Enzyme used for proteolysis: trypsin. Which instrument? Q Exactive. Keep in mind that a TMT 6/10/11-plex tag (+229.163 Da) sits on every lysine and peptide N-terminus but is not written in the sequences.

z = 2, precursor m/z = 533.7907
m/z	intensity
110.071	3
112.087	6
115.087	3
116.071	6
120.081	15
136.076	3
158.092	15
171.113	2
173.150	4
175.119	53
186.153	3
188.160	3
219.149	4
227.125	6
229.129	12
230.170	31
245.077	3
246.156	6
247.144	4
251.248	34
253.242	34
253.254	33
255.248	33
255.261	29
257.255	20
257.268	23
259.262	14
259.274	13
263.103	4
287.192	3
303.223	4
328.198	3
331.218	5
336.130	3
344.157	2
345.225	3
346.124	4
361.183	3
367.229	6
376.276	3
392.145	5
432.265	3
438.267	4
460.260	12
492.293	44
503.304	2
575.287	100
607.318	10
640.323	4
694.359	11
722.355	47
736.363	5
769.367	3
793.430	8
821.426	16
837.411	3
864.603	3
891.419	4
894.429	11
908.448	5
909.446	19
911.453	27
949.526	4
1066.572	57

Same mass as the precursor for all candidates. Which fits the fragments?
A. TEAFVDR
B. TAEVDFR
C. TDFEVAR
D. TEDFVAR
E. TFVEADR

D, i.e. TEDFVAR.

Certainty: 99%
Peak annotations: imm. R-NH3 112.087 | imm. F 120.081 | y1-NH3 158.092 | int VA 171.113 | y1 175.119 | int FV-CO 219.149 | y2-NH3 229.129 | cleaved tag 230.170 | int ED 245.077 | y2 246.156 | int FV 247.144 | int DF 263.103 | a1 303.223 | y3-NH3 328.198 | b1 331.218 | y3 345.225 | int EDF 392.145 | a2 432.265 | b2 460.260 | y4 492.293 | b3 575.287 | y5 607.318 | a4 694.359 | b4 722.355 | y6 736.363 | a5 793.430 | b5 821.426 | parent 1066.572